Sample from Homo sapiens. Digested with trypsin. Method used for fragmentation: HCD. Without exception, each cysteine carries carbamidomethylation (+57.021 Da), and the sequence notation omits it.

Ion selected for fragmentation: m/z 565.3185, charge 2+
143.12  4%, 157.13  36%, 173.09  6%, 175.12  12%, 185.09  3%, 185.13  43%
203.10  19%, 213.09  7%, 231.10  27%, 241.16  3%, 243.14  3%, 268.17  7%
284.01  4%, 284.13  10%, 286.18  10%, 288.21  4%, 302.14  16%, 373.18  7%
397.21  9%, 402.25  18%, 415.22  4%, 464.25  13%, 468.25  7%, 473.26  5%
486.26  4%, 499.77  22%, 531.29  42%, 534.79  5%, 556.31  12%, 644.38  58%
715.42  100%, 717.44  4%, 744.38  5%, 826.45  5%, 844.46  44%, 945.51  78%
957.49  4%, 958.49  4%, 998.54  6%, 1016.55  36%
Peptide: IATEALENIR 0.98
Elemental formula: C48H84N14O17
Precursor error: +7.6 ppm
Measured neutral mass: 1128.622 Da
Residues the ladder does not order: none
Ions assigned: a2 157.13; AT internal 173.09; y1 175.12; b2 185.13; TE-CO internal 203.10; TE-H2O internal 213.09; TE internal 231.10; LE internal 243.14; b3-H2O 268.17; ATE-H2O internal 284.13; b3 286.18; y2 288.21; ATE internal 302.14; ATEA internal 373.18; b4-H2O 397.21; y3 402.25; b4 415.22; y8-H2O^2 464.25; b5-H2O 468.25; y8^2 473.26; b5 486.26; y9-H2O^2 499.77; y4 531.29; parent-H2O^2 556.31; y5 644.38; y6 715.42; y7-H2O 826.45; y7 844.46; y8 945.51; y9-H2O 998.54; y9 1016.55